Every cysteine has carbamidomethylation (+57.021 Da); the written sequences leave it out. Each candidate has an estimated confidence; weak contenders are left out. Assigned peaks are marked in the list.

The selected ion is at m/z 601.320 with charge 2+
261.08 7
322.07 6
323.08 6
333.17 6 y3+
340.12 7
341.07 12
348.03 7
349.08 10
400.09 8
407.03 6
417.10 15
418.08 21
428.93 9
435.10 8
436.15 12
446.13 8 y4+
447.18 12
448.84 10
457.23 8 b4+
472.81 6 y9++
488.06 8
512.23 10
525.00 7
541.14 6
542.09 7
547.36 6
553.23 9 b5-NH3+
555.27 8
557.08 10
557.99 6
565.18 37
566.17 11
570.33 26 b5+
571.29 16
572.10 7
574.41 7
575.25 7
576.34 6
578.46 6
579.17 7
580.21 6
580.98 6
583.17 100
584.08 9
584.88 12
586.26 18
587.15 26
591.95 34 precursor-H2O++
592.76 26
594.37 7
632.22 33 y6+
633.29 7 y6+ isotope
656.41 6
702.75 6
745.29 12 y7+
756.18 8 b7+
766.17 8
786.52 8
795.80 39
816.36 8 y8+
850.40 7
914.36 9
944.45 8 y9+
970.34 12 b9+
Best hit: AWQALGEITGR
Confidence: 0.99
Other possibilities: none in contention
Mods: none; Molecular formula: C53H84N16O16; Monoisotopic mass: 1200.6251 Da; Matched intensity: 23%; From protein: Respiratory nitrate reductase 2 alpha chain (narZ, P19319); Residues: 970-980; Taxon: Escherichia coli; Order not shown by the fragments: A1-W2, G6-E7, G10-R11

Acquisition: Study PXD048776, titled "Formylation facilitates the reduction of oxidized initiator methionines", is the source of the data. Organism: Escherichia coli. Conditions of this sample: method: C18 nanoLC, Orbitrap Fusion Lumos, positive mode, DDA CID. Digestion protease: trypsin. Fragmentation was carried out by CID. Fragments were measured at unit resolution, so match them within 0.5 m/z.